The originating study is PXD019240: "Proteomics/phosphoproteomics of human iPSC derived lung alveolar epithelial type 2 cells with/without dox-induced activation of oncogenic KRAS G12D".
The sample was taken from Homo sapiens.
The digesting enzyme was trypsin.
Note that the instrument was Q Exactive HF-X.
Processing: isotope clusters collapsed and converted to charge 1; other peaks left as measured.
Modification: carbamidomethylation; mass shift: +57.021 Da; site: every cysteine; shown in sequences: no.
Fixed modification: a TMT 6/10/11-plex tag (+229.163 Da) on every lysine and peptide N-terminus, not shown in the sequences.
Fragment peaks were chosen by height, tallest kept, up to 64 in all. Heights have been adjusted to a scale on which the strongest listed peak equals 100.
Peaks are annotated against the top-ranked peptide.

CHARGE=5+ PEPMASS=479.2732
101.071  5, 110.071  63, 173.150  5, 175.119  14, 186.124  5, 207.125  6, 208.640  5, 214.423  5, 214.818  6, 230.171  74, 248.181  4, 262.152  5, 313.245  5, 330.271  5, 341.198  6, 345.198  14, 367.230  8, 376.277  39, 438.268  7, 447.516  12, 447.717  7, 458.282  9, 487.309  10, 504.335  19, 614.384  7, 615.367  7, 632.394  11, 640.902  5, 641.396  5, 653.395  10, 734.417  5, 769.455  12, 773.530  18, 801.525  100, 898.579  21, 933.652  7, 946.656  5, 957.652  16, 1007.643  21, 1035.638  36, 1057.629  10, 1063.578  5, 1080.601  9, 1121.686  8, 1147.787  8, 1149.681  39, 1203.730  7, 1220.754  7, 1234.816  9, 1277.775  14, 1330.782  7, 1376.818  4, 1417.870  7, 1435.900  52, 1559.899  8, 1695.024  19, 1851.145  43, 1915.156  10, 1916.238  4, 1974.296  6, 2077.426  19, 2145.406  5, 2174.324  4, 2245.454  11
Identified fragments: y1 +K 376.277, y2 +Q 504.335, y3 +Q 632.394, y4 +H 769.455, b1 +D 345.198, b3 +VK 801.525, b4 +P 898.579, b5 +H 1035.638, b6 +N 1149.681, y2-NH3 487.309, y3-H2O 614.384, y3-NH3 615.367, y7-CH4SO 1080.601, b10-CH4SO 1559.899, a3 773.530, a5 1007.643, a6 1121.686, Q immonium 101.071, H immonium 110.071, cleaved tag 230.171
Potential peptides:
- DVKPHNVM(ox)IDHQQK - 99%
Monoisotopic mass: 2391.3301 Da | Explained intensity: 56% | Backbone bonds with an ion: 9 of 13 | Source protein: Casein kinase II subunit alpha' (CSNK2A2, P19784) | Position in protein: 157-170 | Species: Homo sapiens | Neutral mass: 2391.330 Da